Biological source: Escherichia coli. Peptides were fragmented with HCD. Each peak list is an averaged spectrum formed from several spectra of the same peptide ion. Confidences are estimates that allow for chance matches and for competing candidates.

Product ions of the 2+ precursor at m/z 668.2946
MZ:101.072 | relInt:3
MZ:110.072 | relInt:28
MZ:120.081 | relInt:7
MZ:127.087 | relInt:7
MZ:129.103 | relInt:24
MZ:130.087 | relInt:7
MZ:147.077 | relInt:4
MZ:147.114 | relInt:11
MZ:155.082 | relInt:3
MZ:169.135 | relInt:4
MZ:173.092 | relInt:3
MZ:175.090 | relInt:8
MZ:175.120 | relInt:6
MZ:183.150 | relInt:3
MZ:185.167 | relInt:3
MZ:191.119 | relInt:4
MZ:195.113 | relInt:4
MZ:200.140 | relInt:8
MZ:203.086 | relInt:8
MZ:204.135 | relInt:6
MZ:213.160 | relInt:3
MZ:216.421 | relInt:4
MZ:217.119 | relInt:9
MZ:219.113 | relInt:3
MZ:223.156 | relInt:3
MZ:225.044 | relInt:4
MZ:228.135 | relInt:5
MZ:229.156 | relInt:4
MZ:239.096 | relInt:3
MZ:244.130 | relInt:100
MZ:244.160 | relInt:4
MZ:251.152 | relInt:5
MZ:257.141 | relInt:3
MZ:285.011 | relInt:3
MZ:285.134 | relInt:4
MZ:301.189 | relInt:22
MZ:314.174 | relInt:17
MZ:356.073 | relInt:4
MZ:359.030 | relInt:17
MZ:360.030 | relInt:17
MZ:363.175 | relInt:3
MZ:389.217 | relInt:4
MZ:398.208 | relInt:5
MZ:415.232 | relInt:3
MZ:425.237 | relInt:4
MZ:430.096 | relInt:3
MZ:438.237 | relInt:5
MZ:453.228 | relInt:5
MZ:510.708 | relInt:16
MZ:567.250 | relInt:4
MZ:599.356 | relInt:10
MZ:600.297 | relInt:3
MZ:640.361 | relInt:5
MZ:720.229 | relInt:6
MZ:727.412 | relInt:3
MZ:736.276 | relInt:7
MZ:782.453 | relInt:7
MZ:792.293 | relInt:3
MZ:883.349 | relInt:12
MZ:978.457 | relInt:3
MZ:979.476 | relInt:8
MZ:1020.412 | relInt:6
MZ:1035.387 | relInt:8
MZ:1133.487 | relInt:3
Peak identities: 147.114 (y1 +K); 204.135 (y2 +G); 301.189 (y3 +P); 415.232 (y4 +N); 736.276 (y6 +C[+57.0215]E[+31.9898]); 883.349 (y7 +F); 1020.412 (y8 +H); 510.708 (y8²⁺); 1133.487 (y9 +L); 567.250 (y9²⁺); 203.086 (b2 +AM); 453.228 (b4 +LH); 600.297 (b5 +F); 1035.387 (b8 +C[+57.0215]E[+31.9898]N); 129.103 (y1-H2O); 130.087 (y1-NH3); 398.208 (y4-NH3); 175.090 (a2); 425.237 (a4); 110.072 (H immonium); 120.081 (F immonium)
Plausible peptides:
* AMLHFC[+57.0215]E[+31.9898]NPGK [99%]
Modifications: carbamidomethylation on C6 and dioxidation on E7
Formula: C56H86N16O18S2
Explained intensity: 38%
Organism: Escherichia coli